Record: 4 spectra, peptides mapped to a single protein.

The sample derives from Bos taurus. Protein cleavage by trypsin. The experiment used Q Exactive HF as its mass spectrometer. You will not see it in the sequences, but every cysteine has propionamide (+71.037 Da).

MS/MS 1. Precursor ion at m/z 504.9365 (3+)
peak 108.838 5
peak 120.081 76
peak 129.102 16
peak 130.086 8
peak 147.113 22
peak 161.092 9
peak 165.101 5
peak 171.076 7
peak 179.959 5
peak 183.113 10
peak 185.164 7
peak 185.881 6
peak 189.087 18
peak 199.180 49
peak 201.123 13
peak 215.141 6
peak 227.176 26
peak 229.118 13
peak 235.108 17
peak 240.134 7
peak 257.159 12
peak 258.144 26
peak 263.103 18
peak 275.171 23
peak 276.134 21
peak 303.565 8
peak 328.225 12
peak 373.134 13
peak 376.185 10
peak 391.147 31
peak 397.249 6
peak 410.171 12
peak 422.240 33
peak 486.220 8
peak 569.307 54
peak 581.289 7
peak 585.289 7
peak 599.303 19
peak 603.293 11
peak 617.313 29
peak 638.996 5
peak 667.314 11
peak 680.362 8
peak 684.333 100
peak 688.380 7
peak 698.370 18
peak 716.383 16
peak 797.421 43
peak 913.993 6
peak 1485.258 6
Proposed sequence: LLTSSDVLDFFQK [high]
Assignments:
peak 108.838 5 "?"
peak 120.081 76 "imm F"
peak 129.102 16 "y1-H2O+"
peak 130.086 8 "y1-NH3+"
peak 147.113 22 "y1+"
peak 161.092 9 "int TS-CO"
peak 165.101 5 "?"
peak 171.076 7 "int TS-H2O"
peak 179.959 5 "?"
peak 183.113 10 "?"
peak 185.164 7 "?"
peak 185.881 6 "?"
peak 189.087 18 "int TS"
peak 199.180 49 "a2+"
peak 201.123 13 "int LD-CO"
peak 215.141 6 "int LT"
peak 227.176 26 "b2+"
peak 229.118 13 "int LD"
peak 235.108 17 "int DF-CO"
peak 240.134 7 "?"
peak 257.159 12 "y2-H2O+"
peak 258.144 26 "y2-NH3+"
peak 263.103 18 "int DF"
peak 275.171 23 "y2+"
peak 276.134 21 "int FQ"
peak 303.565 8 "?"
peak 328.225 12 "b3+"
peak 373.134 13 "?"
peak 376.185 10 "int LDF"
peak 391.147 31 "int TSSD"
peak 397.249 6 "b4-H2O+"
peak 410.171 12 "int DFF"
peak 422.240 33 "y3+"
peak 486.220 8 "?"
peak 569.307 54 "y4+"
peak 581.289 7 "?"
peak 585.289 7 "?"
peak 599.303 19 "b6-H2O+"
peak 603.293 11 "?"
peak 617.313 29 "b6+"
peak 638.996 5 "?"
peak 667.314 11 "y5-NH3+"
peak 680.362 8 "?"
peak 684.333 100 "y5+"
peak 688.380 7 "?"
peak 698.370 18 "b7-H2O+"
peak 716.383 16 "b7+"
peak 797.421 43 "y6+"
peak 913.993 6 "?"
peak 1485.258 6 "?"

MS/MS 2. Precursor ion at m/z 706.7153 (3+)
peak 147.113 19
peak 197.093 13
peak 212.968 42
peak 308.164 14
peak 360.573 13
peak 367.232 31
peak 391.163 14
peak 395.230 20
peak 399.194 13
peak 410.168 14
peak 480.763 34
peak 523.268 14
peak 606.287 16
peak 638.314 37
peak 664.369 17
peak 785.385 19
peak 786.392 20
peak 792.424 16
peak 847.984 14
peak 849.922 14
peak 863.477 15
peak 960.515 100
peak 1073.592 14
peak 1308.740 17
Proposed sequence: [Gln->pyro-Glu]-QALVQDFFLLPAQSMISVK [high]
Assignments:
peak 147.113 19 "y1+"
peak 197.093 13 "?"
peak 212.968 42 "?"
peak 308.164 14 "?"
peak 360.573 13 "?"
peak 367.232 31 "a4+"
peak 391.163 14 "int QDF"
peak 395.230 20 "b4+"
peak 399.194 13 "?"
peak 410.168 14 "int DFF"
peak 480.763 34 "y9++"
peak 523.268 14 "?"
peak 606.287 16 "?"
peak 638.314 37 "b6+"
peak 664.369 17 "y6+"
peak 785.385 19 "b7+"
peak 786.392 20 "?"
peak 792.424 16 "y7+"
peak 847.984 14 "?"
peak 849.922 14 "?"
peak 863.477 15 "y8+"
peak 960.515 100 "y9+"
peak 1073.592 14 "y10+"
peak 1308.740 17 "?"

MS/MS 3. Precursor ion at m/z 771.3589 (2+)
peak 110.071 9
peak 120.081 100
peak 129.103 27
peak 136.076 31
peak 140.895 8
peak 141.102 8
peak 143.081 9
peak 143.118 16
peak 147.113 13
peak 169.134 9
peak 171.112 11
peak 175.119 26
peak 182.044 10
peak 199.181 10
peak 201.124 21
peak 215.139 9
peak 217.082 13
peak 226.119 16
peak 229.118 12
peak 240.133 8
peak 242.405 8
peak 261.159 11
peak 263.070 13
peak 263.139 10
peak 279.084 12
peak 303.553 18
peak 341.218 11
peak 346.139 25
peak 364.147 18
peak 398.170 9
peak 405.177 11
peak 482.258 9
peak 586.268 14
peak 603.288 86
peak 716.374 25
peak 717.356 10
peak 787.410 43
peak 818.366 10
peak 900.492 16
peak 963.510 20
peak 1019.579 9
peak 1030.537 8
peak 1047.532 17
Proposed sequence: DTFMM[Oxidation]IALPNMNK [high]
Assignments:
peak 110.071 9 "?"
peak 120.081 100 "imm F"
peak 129.103 27 "y1-H2O+"
peak 136.076 31 "?"
peak 140.895 8 "?"
peak 141.102 8 "?"
peak 143.081 9 "?"
peak 143.118 16 "?"
peak 147.113 13 "y1+"
peak 169.134 9 "?"
peak 171.112 11 "?"
peak 175.119 26 "?"
peak 182.044 10 "?"
peak 199.181 10 "?"
peak 201.124 21 "?"
peak 215.139 9 "?"
peak 217.082 13 "b2+"
peak 226.119 16 "?"
peak 229.118 12 "?"
peak 240.133 8 "?"
peak 242.405 8 "?"
peak 261.159 11 "y2+"
peak 263.070 13 "?"
peak 263.139 10 "?"
peak 279.084 12 "int MM[Oxidation]"
peak 303.553 18 "?"
peak 341.218 11 "?"
peak 346.139 25 "b3-H2O+"
peak 364.147 18 "b3+"
peak 398.170 9 "?"
peak 405.177 11 "?"
peak 482.258 9 "?"
peak 586.268 14 "y5-NH3+"
peak 603.288 86 "y5+"
peak 716.374 25 "y6+"
peak 717.356 10 "?"
peak 787.410 43 "y7+"
peak 818.366 10 "?"
peak 900.492 16 "y8+"
peak 963.510 20 "?"
peak 1019.579 9 "?"
peak 1030.537 8 "?"
peak 1047.532 17 "y9+"

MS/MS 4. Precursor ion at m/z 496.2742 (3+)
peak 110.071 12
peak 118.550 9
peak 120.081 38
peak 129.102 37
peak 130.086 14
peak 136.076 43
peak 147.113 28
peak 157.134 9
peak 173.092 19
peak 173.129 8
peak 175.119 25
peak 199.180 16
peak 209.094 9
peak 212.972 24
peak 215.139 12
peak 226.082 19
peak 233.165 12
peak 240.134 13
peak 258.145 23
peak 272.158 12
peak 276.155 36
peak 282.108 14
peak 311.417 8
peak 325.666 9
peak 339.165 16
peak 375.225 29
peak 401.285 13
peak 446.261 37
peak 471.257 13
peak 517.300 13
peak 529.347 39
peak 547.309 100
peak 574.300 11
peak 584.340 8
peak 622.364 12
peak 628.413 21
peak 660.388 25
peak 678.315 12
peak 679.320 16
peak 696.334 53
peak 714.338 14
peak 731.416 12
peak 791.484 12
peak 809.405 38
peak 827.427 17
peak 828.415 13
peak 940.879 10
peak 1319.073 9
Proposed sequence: ENLNKDLLTAVEK [high]
Assignments:
peak 110.071 12 "?"
peak 118.550 9 "?"
peak 120.081 38 "?"
peak 129.102 37 "y1-H2O+"
peak 130.086 14 "y1-NH3+"
peak 136.076 43 "?"
peak 147.113 28 "y1+"
peak 157.134 9 "?"
peak 173.092 19 "int TA"
peak 173.129 8 "?"
peak 175.119 25 "?"
peak 199.180 16 "?"
peak 209.094 9 "?"
peak 212.972 24 "?"
peak 215.139 12 "int LT"
peak 226.082 19 "b2-H2O+"
peak 233.165 12 "?"
peak 240.134 13 "?"
peak 258.145 23 "y2-H2O+"
peak 272.158 12 "int TAV"
peak 276.155 36 "y2+"
peak 282.108 14 "?"
peak 311.417 8 "?"
peak 325.666 9 "?"
peak 339.165 16 "b3-H2O+"
peak 375.225 29 "y3+"
peak 401.285 13 "?"
peak 446.261 37 "y4+"
peak 471.257 13 "int LNKD"
peak 517.300 13 "?"
peak 529.347 39 "?"
peak 547.309 100 "y5+"
peak 574.300 11 "?"
peak 584.340 8 "?"
peak 622.364 12 "y11++"
peak 628.413 21 "?"
peak 660.388 25 "y6+"
peak 678.315 12 "?"
peak 679.320 16 "?"
peak 696.334 53 "b6-H2O+"
peak 714.338 14 "b6+"
peak 731.416 12 "?"
peak 791.484 12 "?"
peak 809.405 38 "b7-H2O+"
peak 827.427 17 "b7+"
peak 828.415 13 "?"
peak 940.879 10 "?"
peak 1319.073 9 "?"

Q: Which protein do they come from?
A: Kynurenine 3-monooxygenase (KMO, A0A3Q1M294).

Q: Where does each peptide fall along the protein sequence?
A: ENLNKDLLTAVEK (112-124), DTFMMIALPNMNK (219-231), LLTSSDVLDFFQK (247-259), QALVQDFFLLPAQSMISVK (271-289).

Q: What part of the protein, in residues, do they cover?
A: 12% of the protein: 58 of 471 residues.